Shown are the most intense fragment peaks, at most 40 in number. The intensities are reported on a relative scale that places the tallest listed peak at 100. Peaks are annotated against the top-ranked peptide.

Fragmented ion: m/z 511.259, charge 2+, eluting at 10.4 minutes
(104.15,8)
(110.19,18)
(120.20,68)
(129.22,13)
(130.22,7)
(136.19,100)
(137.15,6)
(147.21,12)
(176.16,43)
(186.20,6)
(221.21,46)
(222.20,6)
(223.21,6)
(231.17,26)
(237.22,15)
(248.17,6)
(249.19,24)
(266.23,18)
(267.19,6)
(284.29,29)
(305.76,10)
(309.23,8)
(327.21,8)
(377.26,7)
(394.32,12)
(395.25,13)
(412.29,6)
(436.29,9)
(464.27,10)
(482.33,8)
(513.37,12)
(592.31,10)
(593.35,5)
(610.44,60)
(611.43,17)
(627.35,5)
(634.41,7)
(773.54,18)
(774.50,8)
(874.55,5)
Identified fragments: 147.21 y1 +K; 284.29 y2 +H; 513.37 y4 +TQ; 610.44 y5 +P; 305.76 y5++; 773.54 y6 +Y; 874.55 y7 +T; 249.19 b2 +FT; 129.22 y1-H2O; 266.23 y2-H2O; 248.17 y4-H2O++; 231.17 b2-H2O; 592.31 b5-H2O; 221.21 a2; 394.32 y3-H2O or b3-H2O; 395.25 y3-NH3 or b3-NH3; 110.19 imm H; 136.19 imm Y; 611.43 y5 isotope; 774.50 y6 isotope
Possible peptides: {"FTYPTQHK": 0.99}
Modified residues: none; Protein's organism: Apis mellifera; Precursor neutral mass: 1020.503 Da

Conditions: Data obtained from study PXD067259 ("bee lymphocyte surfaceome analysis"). The sample analysed here came from Apis mellifera. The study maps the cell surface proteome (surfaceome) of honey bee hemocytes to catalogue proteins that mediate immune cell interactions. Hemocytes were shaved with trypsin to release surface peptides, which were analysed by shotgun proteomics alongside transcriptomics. Sample details: material: hemocytes; extract: cell-surface tryptic shaving peptides. Proteins were proteolysed with trypsin. Recorded with HCD fragmentation (instrument: Orbitrap Exploris 240). Low-resolution MS/MS; allow 0.5 m/z on fragment masses.